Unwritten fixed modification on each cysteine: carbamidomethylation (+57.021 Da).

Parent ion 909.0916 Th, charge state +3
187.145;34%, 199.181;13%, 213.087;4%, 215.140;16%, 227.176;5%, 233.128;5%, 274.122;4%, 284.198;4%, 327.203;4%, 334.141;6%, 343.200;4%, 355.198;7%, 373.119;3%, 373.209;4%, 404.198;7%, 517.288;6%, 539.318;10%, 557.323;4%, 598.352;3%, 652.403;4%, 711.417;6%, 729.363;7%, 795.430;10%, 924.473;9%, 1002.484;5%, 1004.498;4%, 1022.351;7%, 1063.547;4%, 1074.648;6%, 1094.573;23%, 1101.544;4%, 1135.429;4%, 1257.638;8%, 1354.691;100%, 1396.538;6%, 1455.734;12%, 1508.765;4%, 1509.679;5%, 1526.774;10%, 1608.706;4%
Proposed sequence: LLGFTEEVEVVLNFICECECHK
Reliability: 0.90
Could also be: none found
Mods: only the fixed ones
Formula: C119H185N29O38S3
Monoisotopic mass: 2724.2597 Da
Mass error: -2.5 ppm
Matched intensity: 11%
Taxon: Danio rerio
Fragment matches:
187.145;34% ?, 199.181;13% a2, 213.087;4% ?, 215.140;16% ?, 227.176;5% b2, 233.128;5% ?, 274.122;4% ?, 284.198;4% b3, 327.203;4% ?, 334.141;6% ?, 343.200;4% ?, 355.198;7% ?, 373.119;3% ?, 373.209;4% ?, 404.198;7% ?, 517.288;6% ?, 539.318;10% ?, 557.323;4% ?, 598.352;3% ?, 652.403;4% ?, 711.417;6% ?, 729.363;7% ?, 795.430;10% ?, 924.473;9% ?, 1002.484;5% ?, 1004.498;4% ?, 1022.351;7% y7, 1063.547;4% ?, 1074.648;6% ?, 1094.573;23% ?, 1101.544;4% ?, 1135.429;4% y8, 1257.638;8% ?, 1354.691;100% ?, 1396.538;6% y10, 1455.734;12% ?, 1508.765;4% ?, 1509.679;5% ?, 1526.774;10% ?, 1608.706;4% y12

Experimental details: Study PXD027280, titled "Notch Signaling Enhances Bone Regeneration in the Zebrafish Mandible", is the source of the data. Sample: Danio rerio. Sample details: material: regenerating mandible tissue. Digestion protease: trypsin. Spectra from Q Exactive HF. These are deconvoluted peaks, so an ion of higher charge, the precursor included, can appear at its 1+ m/z.